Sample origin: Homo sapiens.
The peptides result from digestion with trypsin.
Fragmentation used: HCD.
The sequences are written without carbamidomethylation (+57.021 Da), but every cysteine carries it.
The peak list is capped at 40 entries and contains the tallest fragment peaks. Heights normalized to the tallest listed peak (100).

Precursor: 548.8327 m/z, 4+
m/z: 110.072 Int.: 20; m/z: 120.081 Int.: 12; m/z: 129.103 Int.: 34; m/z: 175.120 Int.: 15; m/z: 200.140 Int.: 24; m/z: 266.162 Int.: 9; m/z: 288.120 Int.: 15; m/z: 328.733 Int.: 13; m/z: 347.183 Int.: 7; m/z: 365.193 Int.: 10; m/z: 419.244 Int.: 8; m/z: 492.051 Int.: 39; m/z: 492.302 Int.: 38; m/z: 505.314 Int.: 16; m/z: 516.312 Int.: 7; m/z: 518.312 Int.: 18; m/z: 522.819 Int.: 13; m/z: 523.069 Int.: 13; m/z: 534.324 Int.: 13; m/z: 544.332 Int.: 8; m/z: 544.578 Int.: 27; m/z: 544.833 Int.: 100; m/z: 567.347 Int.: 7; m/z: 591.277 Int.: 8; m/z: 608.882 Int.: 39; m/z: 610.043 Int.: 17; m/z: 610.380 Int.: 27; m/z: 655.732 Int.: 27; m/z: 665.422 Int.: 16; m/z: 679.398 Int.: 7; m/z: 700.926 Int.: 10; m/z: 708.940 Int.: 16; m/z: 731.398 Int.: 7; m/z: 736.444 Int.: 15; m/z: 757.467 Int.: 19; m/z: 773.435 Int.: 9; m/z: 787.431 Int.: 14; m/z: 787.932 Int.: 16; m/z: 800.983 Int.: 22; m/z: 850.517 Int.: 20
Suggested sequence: NLHKVSPSLKGFLDRLLVR, probability 99%
PTMs: none
Formula: C100H170N30O25
Calculated mass: 2191.2953 Da
Intensity explained: 74%
Backbone bonds with an ion: 11 of 18
Protein match: Serine/threonine-protein kinase PAK 4 (PAK4, O96013)
Organism: Homo sapiens
Precursor neutral mass: 2191.302 Da
Order not fixed by the main ion series: N1-L2, G11-D14, R15-V18
Fragment annotation:
175.120 → y(1)
328.733 → y(5) 2+
544.833 → y(9) 2+
608.882 → y(10) 2+
665.422 → y(11) 2+
708.940 → y(12) 2+
757.467 → y(13) 2+
505.314 → y(13) 3+
800.983 → y(14) 2+
534.324 → y(14) 3+
850.517 → y(15) 2+
567.347 → y(15) 3+
610.043 → y(16) 3+
655.732 → y(17) 3+
492.051 → y(17) 4+
365.193 → b(3)
347.183 → b(3)-H2O
200.140 → a(2)
544.332 → prec-H2O 4+
544.578 → prec-NH3 4+
266.162 → internal HK
110.072 → Imm-H
120.081 → Imm-F
492.302 → y(17) 4+ 13C
610.380 → y(16) 3+ 13C